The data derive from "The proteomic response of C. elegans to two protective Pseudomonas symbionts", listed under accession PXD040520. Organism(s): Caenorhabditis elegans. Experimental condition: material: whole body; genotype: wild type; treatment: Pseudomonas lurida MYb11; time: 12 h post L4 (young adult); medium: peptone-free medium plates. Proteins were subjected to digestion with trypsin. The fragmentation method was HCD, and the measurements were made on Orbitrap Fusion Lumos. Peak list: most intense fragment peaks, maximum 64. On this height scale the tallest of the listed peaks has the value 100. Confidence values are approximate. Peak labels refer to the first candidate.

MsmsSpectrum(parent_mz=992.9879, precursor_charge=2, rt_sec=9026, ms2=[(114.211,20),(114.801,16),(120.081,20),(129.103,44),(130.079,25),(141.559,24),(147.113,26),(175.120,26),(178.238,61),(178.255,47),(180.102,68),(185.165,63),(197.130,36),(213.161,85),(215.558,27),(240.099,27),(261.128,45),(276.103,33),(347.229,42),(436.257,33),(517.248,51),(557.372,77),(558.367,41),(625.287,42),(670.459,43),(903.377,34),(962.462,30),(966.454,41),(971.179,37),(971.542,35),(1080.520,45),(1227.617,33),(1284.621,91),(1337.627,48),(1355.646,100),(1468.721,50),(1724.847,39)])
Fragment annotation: 147.113 (y1+) | 625.287 (y5+) | 1080.520 (y9+) | 1284.621 (y11+) | 1355.646 (y12+) | 1468.721 (y13+) | 1724.847 (y15+) | 261.128 (b2+) | 517.248 (b4+) | 129.103 (y1-H2O+) | 1337.627 (y12-H2O+) | 197.130 (b2-CH4SO+) | 120.081 (Imm-F)
Potential peptides:
1. LM[Oxidation]QQIAGFVNEISDEFK (prob. 0.90)
Modified residues: oxidation on M2 | Elemental formula: C88H137N21O29S | Error: +0.0 ppm | Matched intensity: 40% | Bonds covered: 7 of 16 | Protein: Probable coatomer subunit gamma (copg-1, Q22498) | Protein positions: 355-371 | Organism: Caenorhabditis elegans